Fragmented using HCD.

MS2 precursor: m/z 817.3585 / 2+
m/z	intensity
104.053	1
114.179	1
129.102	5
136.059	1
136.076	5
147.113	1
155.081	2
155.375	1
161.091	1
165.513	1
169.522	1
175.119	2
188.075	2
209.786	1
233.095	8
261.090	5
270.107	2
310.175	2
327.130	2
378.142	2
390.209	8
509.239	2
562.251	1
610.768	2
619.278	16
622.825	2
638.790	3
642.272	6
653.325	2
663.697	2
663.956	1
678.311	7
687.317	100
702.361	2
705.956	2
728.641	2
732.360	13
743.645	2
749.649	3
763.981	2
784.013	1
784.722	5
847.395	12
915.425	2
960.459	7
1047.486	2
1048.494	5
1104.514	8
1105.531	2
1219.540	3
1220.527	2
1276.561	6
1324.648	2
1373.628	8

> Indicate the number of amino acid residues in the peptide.
17 residues long.

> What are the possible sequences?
{"MEPGN[+0.9840]GSLDLGGDSAGR": "99%"}

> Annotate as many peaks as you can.
- y1, 175.119
- y4, 390.209
- y6, 562.251
- y7, 619.278
- y8, 732.360
- y9, 847.395
- y10, 960.459
- y11, 1047.486
- y12, 1104.514
- y13, 1219.540
- y14, 1276.561
- y14++, 638.790
- y15, 1373.628
- y15++, 687.317
- b2, 261.090
- y15-H2O++, 678.311
- a2, 233.095
- int. PG, 155.081
- int. PGN[+0.9840], 270.107
- int. PGN[+0.9840]G, 327.130
- Imm-M, 104.053

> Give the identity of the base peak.
The ion observed at m/z 687.317 is y15++. It represents the last 15 residues (PGNGSLDLGGDSAGR), charge 2+.

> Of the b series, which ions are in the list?
b2.